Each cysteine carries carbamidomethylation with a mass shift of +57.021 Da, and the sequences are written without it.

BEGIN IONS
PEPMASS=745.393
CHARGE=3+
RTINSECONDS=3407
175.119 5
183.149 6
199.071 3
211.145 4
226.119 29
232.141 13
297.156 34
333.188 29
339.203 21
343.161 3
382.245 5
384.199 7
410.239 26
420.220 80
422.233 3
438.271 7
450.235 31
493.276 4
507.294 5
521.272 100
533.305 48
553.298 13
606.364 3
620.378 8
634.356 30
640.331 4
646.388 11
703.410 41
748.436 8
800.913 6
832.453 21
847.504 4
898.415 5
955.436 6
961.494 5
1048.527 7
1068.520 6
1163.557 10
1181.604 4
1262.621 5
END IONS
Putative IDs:
- (-17.03)-QLPQALPIQVDSEEGLLSTGR: firm
Formula: C97H160N26O34; Theoretical neutral mass: 2233.1590 Da; Bond coverage: 15 of 20; Source protein: Protocadherin-12 (PCDH12, Q9NPG4); Residues: 70-90; Protein's organism: Homo sapiens; Precursor neutral mass: 2233.157 Da
Ion assignments: 175.119 [y1] | 232.141 [y2] | 333.188 [y3] | 420.220 [y4] | 533.305 [y5] | 646.388 [y6] | 703.410 [y7] | 832.453 [y8] | 961.494 [y9] | 1048.527 [y10] | 1163.557 [y11] | 1262.621 [y12] | 800.913 [y15²⁺] | 450.235 [b4] | 521.272 [b5] | 634.356 [b6] | 493.276 [a5] | 606.364 [a6] | 183.149 [internal LP-CO] | 211.145 [internal LP] | 226.119 [internal PQ] | 297.156 [internal PQA] | 339.203 [internal LPQ] | 343.161 [internal QVD] | 410.239 [internal LPQA] | 438.271 [internal PIQV] | 507.294 [internal PQALP] | 553.298 [internal PIQVD] | 620.378 [internal PQALPI] | 640.331 [internal PIQVDS]

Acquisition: Organism: Homo sapiens. Fragmentation by HCD.